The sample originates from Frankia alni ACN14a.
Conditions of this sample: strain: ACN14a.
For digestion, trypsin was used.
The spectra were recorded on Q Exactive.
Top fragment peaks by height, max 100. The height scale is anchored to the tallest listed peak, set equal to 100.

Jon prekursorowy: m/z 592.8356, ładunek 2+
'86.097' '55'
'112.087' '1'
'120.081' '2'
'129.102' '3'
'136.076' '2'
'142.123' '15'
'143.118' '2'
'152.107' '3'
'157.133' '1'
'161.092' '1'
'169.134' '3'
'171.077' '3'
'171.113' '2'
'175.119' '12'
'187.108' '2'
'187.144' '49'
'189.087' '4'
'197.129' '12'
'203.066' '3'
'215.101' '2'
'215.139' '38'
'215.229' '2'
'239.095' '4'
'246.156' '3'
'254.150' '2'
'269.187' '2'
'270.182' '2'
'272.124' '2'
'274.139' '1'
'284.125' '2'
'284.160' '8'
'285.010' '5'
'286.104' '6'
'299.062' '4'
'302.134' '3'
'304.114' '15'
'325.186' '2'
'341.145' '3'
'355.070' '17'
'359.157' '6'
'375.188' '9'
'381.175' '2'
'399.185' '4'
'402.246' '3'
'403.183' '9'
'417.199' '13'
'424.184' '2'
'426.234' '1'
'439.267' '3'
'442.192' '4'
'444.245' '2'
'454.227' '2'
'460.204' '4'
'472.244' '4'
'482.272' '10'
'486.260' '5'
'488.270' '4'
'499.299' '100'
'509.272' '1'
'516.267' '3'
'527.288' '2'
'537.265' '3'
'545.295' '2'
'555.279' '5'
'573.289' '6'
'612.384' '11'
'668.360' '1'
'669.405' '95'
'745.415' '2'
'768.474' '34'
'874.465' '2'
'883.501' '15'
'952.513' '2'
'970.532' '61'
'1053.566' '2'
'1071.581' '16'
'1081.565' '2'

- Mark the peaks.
  * 86.10 = imm L/I
* 112.09 = imm R-NH3
* 143.12 = internal GI-CO
* 161.09 = internal TS-CO
* 171.08 = internal TS-H2O
* 171.11 = internal GI
* 175.12 = y1
* 187.11 = internal DV-CO
* 187.14 = a2
* 189.09 = internal TS
* 197.13 = b2-H2O
* 203.07 = internal SD
* 215.10 = internal DV
* 215.14 = b2
* 246.16 = y2
* 254.15 = internal PGV
* 270.18 = internal VGI
* 272.12 = internal DVG
* 284.13 = internal SDV-H2O
* 284.16 = b3-H2O
* 286.10 = internal TSD-H2O
* 302.13 = internal SDV
* 304.11 = internal TSD
* 325.19 = internal GIPG
* 359.16 = internal SDVG
* 399.19 = b4-H2O
* 402.25 = y4
* 403.18 = internal TSDV
* 417.20 = b4
* 482.27 = y5-NH3
* 488.27 = a5
* 499.30 = y5
* 516.27 = b5
* 527.29 = y11-H2O(2+)
* 545.30 = a6
* 555.28 = b6-H2O
* 573.29 = b6
* 612.38 = y6
* 668.36 = b7-H2O
* 669.41 = y7
* 768.47 = y8
* 883.50 = y9
* 952.51 = y10-H2O
* 970.53 = y10
* 1053.57 = y11-H2O
* 1071.58 = y11

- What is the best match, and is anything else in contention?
  ITSDVGIPGVAR
Reliability: 0.99
Also possible: n/a

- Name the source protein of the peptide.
  Uncharacterized protein (FRAAL6191, Q0RCL0), residues 156 to 167.

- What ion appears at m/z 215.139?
  At m/z 215.139 the ion is b2, which denotes the first 2 residues (IT), charge 1+.

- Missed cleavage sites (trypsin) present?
  The peptide contains none.